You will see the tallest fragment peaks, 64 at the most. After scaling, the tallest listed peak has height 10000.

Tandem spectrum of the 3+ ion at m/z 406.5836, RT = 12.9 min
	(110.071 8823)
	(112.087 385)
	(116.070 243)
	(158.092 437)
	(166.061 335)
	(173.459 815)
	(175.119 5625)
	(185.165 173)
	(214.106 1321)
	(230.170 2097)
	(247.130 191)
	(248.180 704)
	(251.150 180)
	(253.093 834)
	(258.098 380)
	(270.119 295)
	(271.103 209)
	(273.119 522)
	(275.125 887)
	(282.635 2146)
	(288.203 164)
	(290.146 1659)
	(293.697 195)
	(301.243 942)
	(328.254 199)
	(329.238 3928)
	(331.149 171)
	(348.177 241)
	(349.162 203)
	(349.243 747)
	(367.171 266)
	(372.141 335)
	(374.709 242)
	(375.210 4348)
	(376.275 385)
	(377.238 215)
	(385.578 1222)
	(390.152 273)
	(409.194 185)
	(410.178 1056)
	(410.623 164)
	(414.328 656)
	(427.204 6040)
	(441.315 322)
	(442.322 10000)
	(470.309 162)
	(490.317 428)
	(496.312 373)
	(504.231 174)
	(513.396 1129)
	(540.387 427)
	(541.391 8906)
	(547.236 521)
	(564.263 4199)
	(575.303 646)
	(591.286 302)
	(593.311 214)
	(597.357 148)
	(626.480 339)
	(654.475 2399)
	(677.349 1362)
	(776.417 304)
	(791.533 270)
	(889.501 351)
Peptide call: (+229.16)-VLVIHHDR (confidence 0.99)
Elemental formula: C52[13C]4H93N16[15N]O13; Precursor mass error: +3.8 ppm; Bond coverage: 7 of 7; Organism: Homo sapiens; Measured neutral mass: 1216.729 Da; Order taken from the database: none
Marked peaks:
m/z 175.119: y1
m/z 290.146: y2
m/z 427.204: y3
m/z 214.106: y3++
m/z 564.263: y4
m/z 282.635: y4++
m/z 677.349: y5
m/z 776.417: y6
m/z 889.501: y7
m/z 329.238: b1
m/z 442.322: b2
m/z 541.391: b3
m/z 654.475: b4
m/z 791.533: b5
m/z 158.092: y1-NH3
m/z 273.119: y2-NH3
m/z 409.194: y3-H2O
m/z 410.178: y3-NH3
m/z 547.236: y4-NH3
m/z 301.243: a1
m/z 414.328: a2
m/z 513.396: a3
m/z 626.480: a4
m/z 247.130: internal HH-CO
m/z 251.150: internal IH
m/z 253.093: internal HD
m/z 275.125: internal HH
m/z 390.152: internal HHD
m/z 110.071: imm H
m/z 112.087: imm R-NH3
m/z 230.170: intact tag

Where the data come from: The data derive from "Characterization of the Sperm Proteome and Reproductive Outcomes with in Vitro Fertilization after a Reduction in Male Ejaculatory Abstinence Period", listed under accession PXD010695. The sample analysed here came from Homo sapiens. Conditions of this sample: material: sperm from semen; clinical group: normal. The proteins had been digested by trypsin. The instrument in this experiment was Orbitrap Fusion; ions were fragmented by HCD.